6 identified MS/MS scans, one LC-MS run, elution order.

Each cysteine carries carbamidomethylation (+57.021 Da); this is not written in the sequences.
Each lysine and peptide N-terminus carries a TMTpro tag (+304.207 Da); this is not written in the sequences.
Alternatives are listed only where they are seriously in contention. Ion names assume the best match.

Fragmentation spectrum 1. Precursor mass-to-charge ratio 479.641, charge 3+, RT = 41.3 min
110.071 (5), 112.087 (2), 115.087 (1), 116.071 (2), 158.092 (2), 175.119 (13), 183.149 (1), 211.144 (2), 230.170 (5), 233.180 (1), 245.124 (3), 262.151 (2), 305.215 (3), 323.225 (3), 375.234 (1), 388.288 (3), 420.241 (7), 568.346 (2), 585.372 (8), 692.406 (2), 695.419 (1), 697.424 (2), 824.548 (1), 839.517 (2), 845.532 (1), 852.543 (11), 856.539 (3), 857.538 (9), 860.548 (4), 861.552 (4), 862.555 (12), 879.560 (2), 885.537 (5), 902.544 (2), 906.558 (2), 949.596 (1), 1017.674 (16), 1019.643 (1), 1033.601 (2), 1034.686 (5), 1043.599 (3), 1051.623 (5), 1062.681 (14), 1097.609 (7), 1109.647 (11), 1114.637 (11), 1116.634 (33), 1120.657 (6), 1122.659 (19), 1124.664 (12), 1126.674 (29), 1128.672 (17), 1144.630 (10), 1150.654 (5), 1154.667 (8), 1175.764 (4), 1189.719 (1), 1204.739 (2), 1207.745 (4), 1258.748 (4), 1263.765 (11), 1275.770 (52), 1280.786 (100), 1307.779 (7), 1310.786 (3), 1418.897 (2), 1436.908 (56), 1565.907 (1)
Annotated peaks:
175.12,y1 +R
262.15,y2 +S
375.23,y3 +I
585.37,y5 +PL
1017.67,y6 +K
420.24,b1 +D
852.54,b2 +K
949.60,b3 +P
1062.68,b4 +L
1175.76,b5 +I
158.09,y1-17
245.12,y2-17
568.35,y5-17
824.55,a2
1034.69,a4
1436.91,precursor
112.09,imm(R-17)
305.22,intact tag
Call: DKPLISR
ID confidence: 90%
Monoisotopic mass: 1435.9008 Da

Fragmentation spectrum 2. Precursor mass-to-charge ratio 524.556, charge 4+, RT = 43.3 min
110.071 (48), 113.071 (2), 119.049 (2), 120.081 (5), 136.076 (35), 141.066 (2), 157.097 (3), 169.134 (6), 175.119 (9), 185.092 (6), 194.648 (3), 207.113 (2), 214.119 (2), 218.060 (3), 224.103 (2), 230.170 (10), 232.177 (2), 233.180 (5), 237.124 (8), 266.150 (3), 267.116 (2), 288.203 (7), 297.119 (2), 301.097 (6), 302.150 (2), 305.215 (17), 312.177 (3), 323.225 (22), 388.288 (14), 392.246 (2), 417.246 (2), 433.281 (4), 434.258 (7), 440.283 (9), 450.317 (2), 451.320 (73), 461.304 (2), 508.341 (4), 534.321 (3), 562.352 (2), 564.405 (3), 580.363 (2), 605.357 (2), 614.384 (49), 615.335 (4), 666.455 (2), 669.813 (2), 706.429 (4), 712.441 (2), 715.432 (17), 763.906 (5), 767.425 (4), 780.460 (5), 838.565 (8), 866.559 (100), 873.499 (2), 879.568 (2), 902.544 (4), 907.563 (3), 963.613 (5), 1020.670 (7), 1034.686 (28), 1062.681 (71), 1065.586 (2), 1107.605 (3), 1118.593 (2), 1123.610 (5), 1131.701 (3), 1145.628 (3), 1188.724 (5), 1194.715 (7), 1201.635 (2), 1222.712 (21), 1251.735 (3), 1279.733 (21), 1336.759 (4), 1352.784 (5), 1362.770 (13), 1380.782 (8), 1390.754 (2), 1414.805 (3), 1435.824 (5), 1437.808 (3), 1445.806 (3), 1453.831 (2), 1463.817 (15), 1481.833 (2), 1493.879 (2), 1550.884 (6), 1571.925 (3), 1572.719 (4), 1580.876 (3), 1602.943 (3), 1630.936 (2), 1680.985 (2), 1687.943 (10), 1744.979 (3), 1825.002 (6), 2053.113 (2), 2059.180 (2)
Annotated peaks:
451.32,y1 +K
614.38,y2 +Y
715.43,y3 +T
873.50,y5 +GT
615.34,y8^2 +PVC
434.26,b1 +E
866.56,b2 +K
963.61,b3 +P
1062.68,b4 +V
1222.71,b5 +C
1279.73,b6 +G
1380.78,b7 +T
1481.83,b8 +T
1362.77,b7-18
1463.82,b8-18
838.57,a2
1034.69,a4
1194.72,a5
1251.74,a6
1352.78,a7
1453.83,a8
218.06,int. CG
136.08,imm(Y)
305.22,intact tag
Call: EKPVCGTTYK
ID confidence: 99%
Monoisotopic mass: 2094.1965 Da

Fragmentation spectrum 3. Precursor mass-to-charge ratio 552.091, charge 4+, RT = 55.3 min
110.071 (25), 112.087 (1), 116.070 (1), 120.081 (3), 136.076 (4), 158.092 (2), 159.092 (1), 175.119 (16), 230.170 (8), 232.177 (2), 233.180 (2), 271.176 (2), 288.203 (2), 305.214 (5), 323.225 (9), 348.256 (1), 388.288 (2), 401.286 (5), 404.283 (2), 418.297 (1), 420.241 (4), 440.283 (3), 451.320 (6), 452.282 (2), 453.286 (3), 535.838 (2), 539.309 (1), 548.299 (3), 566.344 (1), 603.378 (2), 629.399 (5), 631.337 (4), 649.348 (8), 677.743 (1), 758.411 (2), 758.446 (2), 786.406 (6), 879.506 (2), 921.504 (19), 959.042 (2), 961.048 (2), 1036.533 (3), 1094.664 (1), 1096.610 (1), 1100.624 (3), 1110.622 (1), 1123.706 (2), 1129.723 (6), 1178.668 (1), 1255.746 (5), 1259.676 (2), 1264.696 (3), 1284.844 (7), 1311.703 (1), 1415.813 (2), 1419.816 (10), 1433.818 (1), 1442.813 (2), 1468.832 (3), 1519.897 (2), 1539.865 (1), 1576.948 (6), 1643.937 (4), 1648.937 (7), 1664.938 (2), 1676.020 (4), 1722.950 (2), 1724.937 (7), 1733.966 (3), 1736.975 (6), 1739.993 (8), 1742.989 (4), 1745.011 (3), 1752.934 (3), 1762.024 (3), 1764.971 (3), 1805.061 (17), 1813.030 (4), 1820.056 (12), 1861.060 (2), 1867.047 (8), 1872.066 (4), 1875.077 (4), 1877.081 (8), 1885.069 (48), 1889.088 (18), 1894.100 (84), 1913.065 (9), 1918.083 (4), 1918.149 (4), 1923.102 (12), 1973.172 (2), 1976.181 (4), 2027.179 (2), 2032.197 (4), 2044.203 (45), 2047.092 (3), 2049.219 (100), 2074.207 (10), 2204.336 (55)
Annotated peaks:
175.12,y1 +R
288.20,y2 +L
401.29,y3 +L
629.40,y5 +VE
758.45,y6 +E
921.50,y7 +Y
1036.53,y8 +D
1468.83,y9 +K
1284.84,b3 +KKD
1576.95,b5 +YE
1676.02,b6 +V
1805.06,b7 +E
1918.15,b8 +L
677.74,b9^3 +L
158.09,y1-17
271.18,y2-17
112.09,imm(R-17)
136.08,imm(Y)
305.21,intact tag
Call: KKDYEVELLR
ID confidence: 90%
Monoisotopic mass: 2204.3350 Da
Source protein: Nucleolar transcription factor 1 (Ubtf, P25977)

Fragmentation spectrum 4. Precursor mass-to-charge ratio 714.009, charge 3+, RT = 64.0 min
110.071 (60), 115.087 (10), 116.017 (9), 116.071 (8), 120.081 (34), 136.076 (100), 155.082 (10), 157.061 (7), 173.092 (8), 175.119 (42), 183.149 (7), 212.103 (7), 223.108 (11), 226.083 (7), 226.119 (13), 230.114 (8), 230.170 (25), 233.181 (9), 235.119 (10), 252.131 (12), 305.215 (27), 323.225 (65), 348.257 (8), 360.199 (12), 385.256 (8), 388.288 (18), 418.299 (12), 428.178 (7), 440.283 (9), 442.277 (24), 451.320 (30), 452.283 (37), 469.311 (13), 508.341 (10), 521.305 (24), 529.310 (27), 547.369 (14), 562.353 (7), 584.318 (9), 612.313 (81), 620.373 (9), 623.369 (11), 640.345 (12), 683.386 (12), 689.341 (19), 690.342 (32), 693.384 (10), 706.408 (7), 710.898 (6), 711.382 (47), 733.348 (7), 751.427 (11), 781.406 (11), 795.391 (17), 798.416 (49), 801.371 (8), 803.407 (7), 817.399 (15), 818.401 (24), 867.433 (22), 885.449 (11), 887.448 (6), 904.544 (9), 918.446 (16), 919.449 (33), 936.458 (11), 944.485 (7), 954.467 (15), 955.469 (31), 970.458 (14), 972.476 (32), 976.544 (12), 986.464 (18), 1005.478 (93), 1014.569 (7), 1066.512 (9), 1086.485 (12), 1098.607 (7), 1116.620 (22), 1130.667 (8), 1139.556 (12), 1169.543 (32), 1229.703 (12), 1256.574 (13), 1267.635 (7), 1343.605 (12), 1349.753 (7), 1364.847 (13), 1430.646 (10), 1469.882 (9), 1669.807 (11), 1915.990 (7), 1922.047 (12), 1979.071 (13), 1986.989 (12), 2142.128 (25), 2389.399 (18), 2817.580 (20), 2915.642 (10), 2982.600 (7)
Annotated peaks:
175.12,y1 +R
385.26,y3 +PL
442.28,y4 +G
529.31,y5 +S
689.34,y6 +C
817.40,y7 +Q
918.45,y8 +T
1005.48,y9 +S
452.28,b1 +F
612.31,b2 +C
711.38,b3 +V
798.42,b4 +S
885.45,b5 +S
972.48,b6 +S
867.43,b5-18
954.47,b6-18
584.32,a2
683.39,a3
944.49,a6
120.08,imm(F)
136.08,imm(Y)
305.22,intact tag
Call: FCVSSSYSTQCSGPLR
ID confidence: 99%
Monoisotopic mass: 2139.0050 Da
Source protein: Adhesion G protein-coupled receptor B1 (Adgrb1, C0HL12)

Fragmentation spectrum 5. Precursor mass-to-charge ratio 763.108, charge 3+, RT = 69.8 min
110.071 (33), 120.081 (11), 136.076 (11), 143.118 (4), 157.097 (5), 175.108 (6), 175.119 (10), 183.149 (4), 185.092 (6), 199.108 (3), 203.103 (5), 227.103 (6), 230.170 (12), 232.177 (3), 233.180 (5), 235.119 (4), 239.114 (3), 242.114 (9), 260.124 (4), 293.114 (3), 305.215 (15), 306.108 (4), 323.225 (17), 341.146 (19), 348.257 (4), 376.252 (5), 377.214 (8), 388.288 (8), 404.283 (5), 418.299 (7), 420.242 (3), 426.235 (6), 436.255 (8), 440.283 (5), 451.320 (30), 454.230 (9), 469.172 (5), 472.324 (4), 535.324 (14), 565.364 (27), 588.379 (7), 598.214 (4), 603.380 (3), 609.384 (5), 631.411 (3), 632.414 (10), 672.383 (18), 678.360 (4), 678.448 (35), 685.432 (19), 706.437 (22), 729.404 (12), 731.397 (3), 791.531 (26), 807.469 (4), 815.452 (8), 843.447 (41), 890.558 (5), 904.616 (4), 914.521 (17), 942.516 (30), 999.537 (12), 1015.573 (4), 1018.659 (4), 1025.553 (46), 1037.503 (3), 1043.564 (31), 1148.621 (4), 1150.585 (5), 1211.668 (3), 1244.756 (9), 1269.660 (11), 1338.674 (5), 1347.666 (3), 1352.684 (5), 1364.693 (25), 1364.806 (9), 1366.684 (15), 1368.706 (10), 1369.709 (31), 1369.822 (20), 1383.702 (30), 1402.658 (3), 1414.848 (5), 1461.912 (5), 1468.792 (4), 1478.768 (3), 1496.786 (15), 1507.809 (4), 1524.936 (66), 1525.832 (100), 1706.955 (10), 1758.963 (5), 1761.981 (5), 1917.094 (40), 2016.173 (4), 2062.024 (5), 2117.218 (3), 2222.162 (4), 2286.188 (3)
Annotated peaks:
451.32,y1 +K
565.36,y2 +N
678.45,y3 +L
791.53,y4 +I
904.62,y5 +I
1018.66,y6 +N
1244.76,y8 +PE
436.26,b1 +M
535.32,b2 +V
672.38,b3 +H
729.40,b4 +G
843.45,b5 +N
942.52,b6 +V
1043.56,b7 +T
1269.66,b9 +PE
1383.70,b10 +N
1496.79,b11 +I
1025.55,b7-18
1366.68,b10-17
1478.77,b11-18
815.45,a5
914.52,a6
1015.57,a7
1468.79,a11
341.15,int. PEN
454.23,int. PENI
110.07,imm(H)
305.22,intact tag
Call: MVHGNVTPENIILNK
ID confidence: 99%
Monoisotopic mass: 2286.3015 Da

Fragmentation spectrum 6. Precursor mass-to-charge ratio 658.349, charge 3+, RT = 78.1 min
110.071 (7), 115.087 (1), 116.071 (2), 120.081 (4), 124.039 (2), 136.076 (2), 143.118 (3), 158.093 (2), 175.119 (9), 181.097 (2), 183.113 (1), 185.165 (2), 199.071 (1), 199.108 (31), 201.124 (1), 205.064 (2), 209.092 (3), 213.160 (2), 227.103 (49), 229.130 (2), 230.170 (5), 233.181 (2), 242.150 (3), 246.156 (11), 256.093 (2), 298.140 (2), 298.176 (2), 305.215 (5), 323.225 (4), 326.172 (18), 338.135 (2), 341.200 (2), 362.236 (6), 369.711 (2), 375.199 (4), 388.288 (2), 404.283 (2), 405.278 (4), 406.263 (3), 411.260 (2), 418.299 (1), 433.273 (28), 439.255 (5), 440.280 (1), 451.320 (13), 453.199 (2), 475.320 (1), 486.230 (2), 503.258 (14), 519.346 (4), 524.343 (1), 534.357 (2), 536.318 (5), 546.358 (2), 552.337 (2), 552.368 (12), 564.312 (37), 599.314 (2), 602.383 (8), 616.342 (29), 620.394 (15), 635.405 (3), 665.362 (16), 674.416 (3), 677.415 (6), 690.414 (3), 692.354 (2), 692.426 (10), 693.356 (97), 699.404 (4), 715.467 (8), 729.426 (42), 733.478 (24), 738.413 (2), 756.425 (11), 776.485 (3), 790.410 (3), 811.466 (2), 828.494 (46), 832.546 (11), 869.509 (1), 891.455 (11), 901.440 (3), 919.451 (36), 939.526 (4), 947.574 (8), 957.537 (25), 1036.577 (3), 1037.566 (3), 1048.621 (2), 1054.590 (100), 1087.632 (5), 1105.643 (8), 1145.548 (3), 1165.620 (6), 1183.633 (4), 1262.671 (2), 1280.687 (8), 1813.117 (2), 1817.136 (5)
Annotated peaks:
175.12,y1 +R
246.16,y2 +A
375.20,y3 +E
503.26,y4 +Q
616.34,y5 +L
729.43,y6 +L
828.49,y7 +V
957.54,y8 +E
1054.59,y9 +P
1183.63,y10 +E
1280.69,y11 +P
362.24,b1 +G
433.27,b2 +A
564.31,b3 +M
693.36,b4 +E
790.41,b5 +P
919.45,b6 +E
1145.55,b8 +PE
158.09,y1-17
229.13,y2-17
486.23,y4-17
599.31,y5-17
811.47,y7-17
939.53,y8-18
1036.58,y9-18
1037.57,y9-17
1165.62,y10-18
1262.67,y11-18
901.44,b6-18
405.28,a2
536.32,a3
665.36,a4
891.46,a6
185.17,int. VL-28
199.11,int. EP-28
209.09,int. EP-18
213.16,int. VL
227.10,int. EP
242.15,int. LQ
326.17,int. PEV
439.26,int. PEVL
453.20,int. EPEP
552.34,int. PEVLL
305.22,intact tag
Call: GAMEPEPEVLLQEAR
ID confidence: 99%
Monoisotopic mass: 1972.0260 Da
Likely co-fragmented peptide: TLTIVDTGIGM[Oxidation]TK, charge 3, m/z 658.72; its peaks: y1 451.32, b2 519.35, y2 552.37, b3 620.39, y3 699.40, b4 733.48, y4 756.43, b5 832.55, y5 869.51, b6 947.57, b7 1048.62, b8 1105.64

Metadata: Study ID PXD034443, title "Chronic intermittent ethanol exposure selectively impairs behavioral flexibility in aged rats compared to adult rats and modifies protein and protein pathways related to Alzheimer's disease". Derived from Rattus norvegicus. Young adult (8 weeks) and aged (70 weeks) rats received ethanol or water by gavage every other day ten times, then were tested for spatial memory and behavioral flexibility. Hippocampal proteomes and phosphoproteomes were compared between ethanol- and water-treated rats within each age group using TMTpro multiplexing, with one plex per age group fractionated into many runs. The proteins underwent trypsin digestion. Measured on Q Exactive HF.